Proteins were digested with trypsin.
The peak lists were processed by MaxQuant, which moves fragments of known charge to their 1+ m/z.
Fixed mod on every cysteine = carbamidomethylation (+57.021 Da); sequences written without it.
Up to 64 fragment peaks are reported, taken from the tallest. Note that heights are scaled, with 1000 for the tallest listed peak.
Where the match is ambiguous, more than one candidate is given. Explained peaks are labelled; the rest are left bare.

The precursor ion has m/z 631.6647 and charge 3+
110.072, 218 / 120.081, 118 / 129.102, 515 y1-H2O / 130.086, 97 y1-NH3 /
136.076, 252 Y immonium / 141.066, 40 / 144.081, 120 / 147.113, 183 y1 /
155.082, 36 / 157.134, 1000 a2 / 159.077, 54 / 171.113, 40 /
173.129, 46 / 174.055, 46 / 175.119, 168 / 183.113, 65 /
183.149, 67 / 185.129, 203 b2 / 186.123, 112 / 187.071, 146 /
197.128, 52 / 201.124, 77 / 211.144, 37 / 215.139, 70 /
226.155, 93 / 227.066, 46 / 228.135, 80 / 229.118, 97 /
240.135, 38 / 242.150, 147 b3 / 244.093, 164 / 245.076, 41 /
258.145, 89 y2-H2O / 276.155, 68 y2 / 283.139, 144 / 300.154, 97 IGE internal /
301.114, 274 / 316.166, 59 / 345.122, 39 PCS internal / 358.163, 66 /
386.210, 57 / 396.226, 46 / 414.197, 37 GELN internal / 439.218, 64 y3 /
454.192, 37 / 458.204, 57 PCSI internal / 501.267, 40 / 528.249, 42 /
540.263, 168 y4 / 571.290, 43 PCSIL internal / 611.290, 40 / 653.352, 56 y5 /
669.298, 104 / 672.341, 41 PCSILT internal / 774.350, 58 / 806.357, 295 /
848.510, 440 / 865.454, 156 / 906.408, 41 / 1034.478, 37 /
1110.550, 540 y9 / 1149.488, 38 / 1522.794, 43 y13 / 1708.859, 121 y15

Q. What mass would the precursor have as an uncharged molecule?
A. Using (m/z − 1.00728) × 3, the mass is 1891.972 Da.

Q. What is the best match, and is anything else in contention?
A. AIGELNGKPCSILTYEK
Reliability: 0.99

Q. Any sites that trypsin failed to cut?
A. None.